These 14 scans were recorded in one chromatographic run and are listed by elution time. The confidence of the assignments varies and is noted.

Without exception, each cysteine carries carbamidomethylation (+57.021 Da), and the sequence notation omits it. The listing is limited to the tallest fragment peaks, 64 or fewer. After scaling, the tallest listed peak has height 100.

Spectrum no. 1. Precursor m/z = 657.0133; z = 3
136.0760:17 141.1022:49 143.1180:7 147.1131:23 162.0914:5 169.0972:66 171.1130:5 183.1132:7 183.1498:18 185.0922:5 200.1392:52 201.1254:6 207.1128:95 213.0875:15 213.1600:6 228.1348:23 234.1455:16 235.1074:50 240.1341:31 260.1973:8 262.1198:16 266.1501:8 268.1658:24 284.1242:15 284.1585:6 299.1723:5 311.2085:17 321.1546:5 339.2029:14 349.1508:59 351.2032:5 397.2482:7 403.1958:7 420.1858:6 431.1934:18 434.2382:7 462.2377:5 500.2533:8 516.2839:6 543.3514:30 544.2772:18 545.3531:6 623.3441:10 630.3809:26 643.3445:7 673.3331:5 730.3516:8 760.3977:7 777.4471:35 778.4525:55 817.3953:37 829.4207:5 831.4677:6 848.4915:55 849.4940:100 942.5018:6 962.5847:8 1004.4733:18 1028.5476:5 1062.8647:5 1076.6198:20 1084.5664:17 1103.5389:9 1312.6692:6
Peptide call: IPDAFIVEGPLSGGHQGFK
Chance of being right: 0.90
Calculated monoisotopic mass: 1968.0105 Da
Error: +3.8 ppm
Backbone bonds with an ion: 9 of 18
Fragment ions: 147.1131 (y1), 183.1498 (a2), 240.1341 (y4^2), 351.2032 (y3), 462.2377 (y4-NH3), 516.2839 (a5), 544.2772 (b5), 673.3331 (y6), 817.3953 (y8), 829.4207 (b17-H2O^2), 942.5018 (b9), 1084.5664 (y11), 1312.6692 (y13)

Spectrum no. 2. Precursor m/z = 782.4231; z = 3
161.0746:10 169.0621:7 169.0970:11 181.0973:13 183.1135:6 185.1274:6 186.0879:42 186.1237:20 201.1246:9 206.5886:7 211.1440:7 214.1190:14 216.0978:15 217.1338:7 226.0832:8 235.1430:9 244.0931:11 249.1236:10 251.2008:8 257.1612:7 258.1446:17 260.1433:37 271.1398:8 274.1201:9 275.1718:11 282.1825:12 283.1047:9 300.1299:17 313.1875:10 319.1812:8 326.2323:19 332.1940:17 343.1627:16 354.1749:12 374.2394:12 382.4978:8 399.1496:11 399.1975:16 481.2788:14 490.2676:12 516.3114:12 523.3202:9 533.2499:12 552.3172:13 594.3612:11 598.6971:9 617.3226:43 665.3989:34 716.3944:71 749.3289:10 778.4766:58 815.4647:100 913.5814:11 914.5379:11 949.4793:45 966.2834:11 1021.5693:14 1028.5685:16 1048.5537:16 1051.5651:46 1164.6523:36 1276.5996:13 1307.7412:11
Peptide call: unknown

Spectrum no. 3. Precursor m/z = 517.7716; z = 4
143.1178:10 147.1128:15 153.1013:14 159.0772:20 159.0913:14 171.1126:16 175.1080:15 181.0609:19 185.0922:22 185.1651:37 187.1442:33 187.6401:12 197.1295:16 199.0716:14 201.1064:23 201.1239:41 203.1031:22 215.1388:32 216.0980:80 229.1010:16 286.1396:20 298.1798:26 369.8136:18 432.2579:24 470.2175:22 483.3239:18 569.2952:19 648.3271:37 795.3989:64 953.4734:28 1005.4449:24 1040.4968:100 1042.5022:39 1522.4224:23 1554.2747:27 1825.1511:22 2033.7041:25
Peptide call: TTLVDGLLSQSGTFSEREK
Chance of being right: 0.90
Calculated monoisotopic mass: 2067.0484 Da
Error: +4.3 ppm
Backbone bonds with an ion: 7 of 18
Protein: Large ribosomal subunit assembly factor BipA (bipA, O25225)
Residues: 18-36
Fragment ions: 147.1128 (y1), 175.1080 (a2), 185.0922 (b2-H2O), 203.1031 (b2), 286.1396 (internal DGL), 298.1798 (b3-H2O), 432.2579 (y3), 569.2952 (b6-H2O), 648.3271 (y5), 795.3989 (y6), 953.4734 (y8), 1040.4968 (y9)

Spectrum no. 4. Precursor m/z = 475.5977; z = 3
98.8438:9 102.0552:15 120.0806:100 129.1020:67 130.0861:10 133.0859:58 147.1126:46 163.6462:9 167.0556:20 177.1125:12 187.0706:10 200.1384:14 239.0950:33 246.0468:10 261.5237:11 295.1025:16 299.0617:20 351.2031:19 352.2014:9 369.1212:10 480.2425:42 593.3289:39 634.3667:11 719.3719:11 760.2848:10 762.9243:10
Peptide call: NIKFESLIEGFK
Chance of being right: 0.90
Calculated monoisotopic mass: 1423.7711 Da
Error: +0.1 ppm
Backbone bonds with an ion: 5 of 11
Fragment ions: 102.0552 (immonium E), 120.0806 (immonium F), 129.1020 (y1-H2O), 130.0861 (y1-NH3), 147.1126 (y1), 187.0706 (internal EG), 200.1384 (a2), 351.2031 (y3), 480.2425 (y4), 593.3289 (y5), 719.3719 (b6)

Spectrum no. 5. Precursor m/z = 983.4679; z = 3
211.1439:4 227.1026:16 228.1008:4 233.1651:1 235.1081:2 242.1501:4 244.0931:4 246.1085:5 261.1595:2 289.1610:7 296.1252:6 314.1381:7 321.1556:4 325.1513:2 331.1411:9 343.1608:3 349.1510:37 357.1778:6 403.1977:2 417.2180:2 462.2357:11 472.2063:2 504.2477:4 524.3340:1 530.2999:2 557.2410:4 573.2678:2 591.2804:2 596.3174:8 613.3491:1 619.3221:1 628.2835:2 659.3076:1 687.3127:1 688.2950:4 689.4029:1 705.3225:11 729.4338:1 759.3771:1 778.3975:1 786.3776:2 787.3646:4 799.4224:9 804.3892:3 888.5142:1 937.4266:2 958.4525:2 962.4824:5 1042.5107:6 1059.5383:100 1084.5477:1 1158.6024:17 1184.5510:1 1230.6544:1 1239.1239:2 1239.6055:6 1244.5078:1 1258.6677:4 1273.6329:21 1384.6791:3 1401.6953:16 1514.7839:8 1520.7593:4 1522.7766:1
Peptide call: none found

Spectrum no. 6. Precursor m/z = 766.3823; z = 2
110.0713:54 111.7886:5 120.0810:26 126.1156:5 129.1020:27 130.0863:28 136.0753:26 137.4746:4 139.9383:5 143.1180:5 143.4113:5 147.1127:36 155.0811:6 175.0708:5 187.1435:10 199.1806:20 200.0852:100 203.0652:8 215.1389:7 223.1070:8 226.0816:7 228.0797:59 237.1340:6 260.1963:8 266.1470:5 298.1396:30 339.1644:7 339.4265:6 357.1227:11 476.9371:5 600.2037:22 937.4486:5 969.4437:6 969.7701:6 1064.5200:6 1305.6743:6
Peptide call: no confident match

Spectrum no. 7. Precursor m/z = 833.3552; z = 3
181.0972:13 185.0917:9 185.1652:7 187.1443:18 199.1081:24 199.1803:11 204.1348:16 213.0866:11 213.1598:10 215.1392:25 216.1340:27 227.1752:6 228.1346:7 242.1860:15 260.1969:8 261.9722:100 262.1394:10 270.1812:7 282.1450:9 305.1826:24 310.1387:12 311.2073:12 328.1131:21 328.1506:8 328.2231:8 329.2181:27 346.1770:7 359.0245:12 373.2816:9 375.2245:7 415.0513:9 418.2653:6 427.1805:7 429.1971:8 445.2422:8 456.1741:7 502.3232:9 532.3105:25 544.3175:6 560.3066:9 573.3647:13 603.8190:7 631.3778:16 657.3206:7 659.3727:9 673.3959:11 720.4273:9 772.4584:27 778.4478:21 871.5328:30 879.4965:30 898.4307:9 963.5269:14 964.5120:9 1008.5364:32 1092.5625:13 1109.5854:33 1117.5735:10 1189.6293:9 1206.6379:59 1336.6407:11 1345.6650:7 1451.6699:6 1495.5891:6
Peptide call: no reliable match
Seems to contain ions of: SKIPDDQNFNDEEENFAELLK/3 at m/z 832.39, with 216.1340 (b2), 260.1969 (y2), 329.2181 (b3), 373.2816 (y3), 502.3232 (y4), 573.3647 (y5), 720.4273 (y6), 898.4307 (b8), 1092.5625 (y9)

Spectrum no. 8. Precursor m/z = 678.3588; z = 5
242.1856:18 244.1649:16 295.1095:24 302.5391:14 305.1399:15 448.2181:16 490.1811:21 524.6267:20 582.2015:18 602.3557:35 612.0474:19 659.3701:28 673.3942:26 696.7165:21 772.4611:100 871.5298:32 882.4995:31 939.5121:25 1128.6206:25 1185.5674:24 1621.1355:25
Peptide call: LFILGESLGGVESLVGIPAFM[Oxidation]THACIPKMQR
Chance of being right: 0.60
Fragment ions: 659.3701 (y5), 673.3942 (b6), 772.4611 (y6)

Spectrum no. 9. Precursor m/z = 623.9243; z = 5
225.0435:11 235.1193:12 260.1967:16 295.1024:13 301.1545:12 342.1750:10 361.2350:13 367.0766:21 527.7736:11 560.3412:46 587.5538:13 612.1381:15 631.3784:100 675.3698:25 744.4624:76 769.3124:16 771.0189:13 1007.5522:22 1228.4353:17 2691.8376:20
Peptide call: SNEHDTHVAYISHLPHVLSYALANSVLK
Chance of being right: 0.60
Fragment ions: 235.1193 (internal PH), 260.1967 (y2), 560.3412 (y5), 631.3784 (y6), 744.4624 (y7)

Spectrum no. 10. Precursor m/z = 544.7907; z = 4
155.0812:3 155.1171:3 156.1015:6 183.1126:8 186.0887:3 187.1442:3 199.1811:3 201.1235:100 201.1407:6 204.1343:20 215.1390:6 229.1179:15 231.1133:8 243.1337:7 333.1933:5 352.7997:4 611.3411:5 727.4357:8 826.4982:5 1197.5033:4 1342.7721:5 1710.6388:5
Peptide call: not identified

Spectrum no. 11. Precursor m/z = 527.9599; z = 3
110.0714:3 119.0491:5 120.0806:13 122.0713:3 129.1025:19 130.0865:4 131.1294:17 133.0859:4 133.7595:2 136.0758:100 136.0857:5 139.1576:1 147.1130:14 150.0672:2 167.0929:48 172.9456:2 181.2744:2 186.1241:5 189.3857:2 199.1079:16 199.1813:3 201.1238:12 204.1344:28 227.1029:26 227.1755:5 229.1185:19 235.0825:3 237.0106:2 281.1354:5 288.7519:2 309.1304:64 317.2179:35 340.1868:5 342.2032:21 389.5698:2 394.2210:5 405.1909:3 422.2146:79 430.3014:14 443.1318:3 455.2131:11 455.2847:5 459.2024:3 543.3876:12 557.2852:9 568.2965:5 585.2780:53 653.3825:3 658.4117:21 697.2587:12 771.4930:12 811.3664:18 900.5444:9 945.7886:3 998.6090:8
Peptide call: no reliable match

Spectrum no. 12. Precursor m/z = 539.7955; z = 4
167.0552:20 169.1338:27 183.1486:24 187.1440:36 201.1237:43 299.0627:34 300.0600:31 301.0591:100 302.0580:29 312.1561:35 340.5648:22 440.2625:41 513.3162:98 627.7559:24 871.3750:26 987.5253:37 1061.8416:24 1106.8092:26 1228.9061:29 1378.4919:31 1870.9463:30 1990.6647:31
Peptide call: KWVVPVDTIMDATFIHGVK
Chance of being right: 0.60
Fragment ions: 312.1561 (internal PVD), 440.2625 (y4), 513.3162 (b4), 987.5253 (y9)

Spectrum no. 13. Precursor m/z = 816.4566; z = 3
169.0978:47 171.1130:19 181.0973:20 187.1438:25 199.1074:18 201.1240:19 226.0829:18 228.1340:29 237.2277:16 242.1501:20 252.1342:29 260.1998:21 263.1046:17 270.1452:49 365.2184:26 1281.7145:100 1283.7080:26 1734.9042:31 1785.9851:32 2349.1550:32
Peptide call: unidentified

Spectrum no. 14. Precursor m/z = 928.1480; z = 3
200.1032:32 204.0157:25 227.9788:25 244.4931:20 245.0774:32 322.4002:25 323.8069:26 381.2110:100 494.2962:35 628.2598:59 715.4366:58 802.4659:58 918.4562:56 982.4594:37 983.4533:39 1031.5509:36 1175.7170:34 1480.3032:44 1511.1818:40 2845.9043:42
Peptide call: HFAYTLNALSMQAQQYISSPLTVAK
Chance of being right: 0.60
Fragment ions: 715.4366 (y7), 802.4659 (y8), 918.4562 (b8), 982.4594 (b17-NH3^2), 1031.5509 (b9)

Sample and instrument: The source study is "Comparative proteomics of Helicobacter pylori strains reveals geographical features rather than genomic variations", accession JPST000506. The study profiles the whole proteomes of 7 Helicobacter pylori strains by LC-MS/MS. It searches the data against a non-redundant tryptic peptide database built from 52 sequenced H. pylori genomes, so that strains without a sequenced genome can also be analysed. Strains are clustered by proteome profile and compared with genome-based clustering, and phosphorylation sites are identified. Sample conditions: organism: Helicobacter pylori. The protease used was trypsin.